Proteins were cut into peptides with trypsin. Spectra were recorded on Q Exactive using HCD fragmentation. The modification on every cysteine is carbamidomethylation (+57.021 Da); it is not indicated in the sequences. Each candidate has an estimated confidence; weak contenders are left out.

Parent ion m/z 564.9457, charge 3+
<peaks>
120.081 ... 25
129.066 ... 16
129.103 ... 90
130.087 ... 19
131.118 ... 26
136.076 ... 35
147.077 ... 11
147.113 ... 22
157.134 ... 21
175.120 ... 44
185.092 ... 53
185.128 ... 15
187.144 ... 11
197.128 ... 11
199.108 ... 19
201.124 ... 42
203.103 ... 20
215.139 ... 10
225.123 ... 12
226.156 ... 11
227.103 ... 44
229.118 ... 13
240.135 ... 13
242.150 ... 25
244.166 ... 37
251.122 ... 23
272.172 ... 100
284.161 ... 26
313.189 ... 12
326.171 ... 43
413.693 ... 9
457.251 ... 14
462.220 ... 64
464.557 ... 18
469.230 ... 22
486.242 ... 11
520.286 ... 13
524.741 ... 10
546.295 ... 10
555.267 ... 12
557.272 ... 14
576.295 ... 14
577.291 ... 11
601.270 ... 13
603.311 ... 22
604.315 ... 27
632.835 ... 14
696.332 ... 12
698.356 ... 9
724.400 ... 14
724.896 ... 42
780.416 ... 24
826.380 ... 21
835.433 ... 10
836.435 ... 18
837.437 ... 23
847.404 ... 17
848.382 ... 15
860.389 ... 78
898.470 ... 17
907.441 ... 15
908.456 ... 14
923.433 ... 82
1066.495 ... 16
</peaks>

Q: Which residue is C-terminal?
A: The residue is arginine (R).

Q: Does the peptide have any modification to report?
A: Yes. On the peptide: methylation on E7.

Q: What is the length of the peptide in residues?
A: Residue count: 15.

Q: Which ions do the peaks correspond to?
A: y_1 = 175.120; y_4 = 486.242; y_5 = 601.270; y_7 = 826.380; y_7(2+) = 413.693; y_8 = 923.433; y_8(2+) = 462.220; y_9 = 1066.495; y_12(2+) = 696.332; y_12(3+) = 464.557; b_2 = 203.103; y_9-H2O(2+) = 524.741; b_2-H2O = 185.092; b_3-H2O = 284.161; internal VPE = 326.171; internal PEVE(+14.02) = 469.230

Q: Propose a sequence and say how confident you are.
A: TTVPEVE(+14.02)PPQDSHSR
Estimated confidence: probable
Other possibilities: TTVPE(+14.02)VEPPQDSHSR (outside chance)